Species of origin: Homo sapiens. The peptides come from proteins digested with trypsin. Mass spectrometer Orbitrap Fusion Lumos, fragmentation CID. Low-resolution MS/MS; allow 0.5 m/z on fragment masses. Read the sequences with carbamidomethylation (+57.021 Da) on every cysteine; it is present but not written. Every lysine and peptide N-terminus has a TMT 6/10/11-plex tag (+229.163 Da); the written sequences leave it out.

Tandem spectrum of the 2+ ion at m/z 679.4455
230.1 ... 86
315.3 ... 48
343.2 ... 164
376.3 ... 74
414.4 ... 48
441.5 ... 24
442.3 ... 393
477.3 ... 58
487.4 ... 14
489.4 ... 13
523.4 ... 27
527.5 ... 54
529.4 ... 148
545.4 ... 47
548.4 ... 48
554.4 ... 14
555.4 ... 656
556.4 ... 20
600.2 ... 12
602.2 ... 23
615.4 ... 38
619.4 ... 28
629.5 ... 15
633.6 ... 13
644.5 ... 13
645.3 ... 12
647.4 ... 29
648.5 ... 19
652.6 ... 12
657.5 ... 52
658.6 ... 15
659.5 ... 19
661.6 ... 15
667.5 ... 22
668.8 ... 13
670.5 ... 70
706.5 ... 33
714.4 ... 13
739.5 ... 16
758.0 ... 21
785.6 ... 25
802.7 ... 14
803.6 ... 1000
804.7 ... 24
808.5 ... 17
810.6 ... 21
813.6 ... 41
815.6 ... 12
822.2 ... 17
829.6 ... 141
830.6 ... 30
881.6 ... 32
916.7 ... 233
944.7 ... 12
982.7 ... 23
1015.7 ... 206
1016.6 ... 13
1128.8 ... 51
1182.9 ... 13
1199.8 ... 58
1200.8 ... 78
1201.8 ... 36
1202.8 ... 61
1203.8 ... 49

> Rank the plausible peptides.
LVIPSAATK
Confidence: 99%

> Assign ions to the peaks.
y1 = 376.3, y2 = 477.3, y3 = 548.4, y4 = 619.4, y5 = 706.5, y6 = 803.6, y7 = 916.7, y8 = 1015.7, b1 = 343.2, b2 = 442.3, b3 = 555.4, b5 = 739.5, b6 = 810.6, b7 = 881.6, b8 = 982.7, y6-H2O = 785.6, a1 = 315.3, a2 = 414.4, a3 = 527.5, prec-H2O++ = 670.5, b3 isotope = 556.4, y6 isotope = 804.7, y8 isotope = 1016.6

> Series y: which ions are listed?
y1, y2, y3, y4, y5, y6, y7 and y8.

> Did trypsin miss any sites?
Missed cleavages: none.

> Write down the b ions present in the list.
b1, b2, b3, b5, b6, b7 and b8.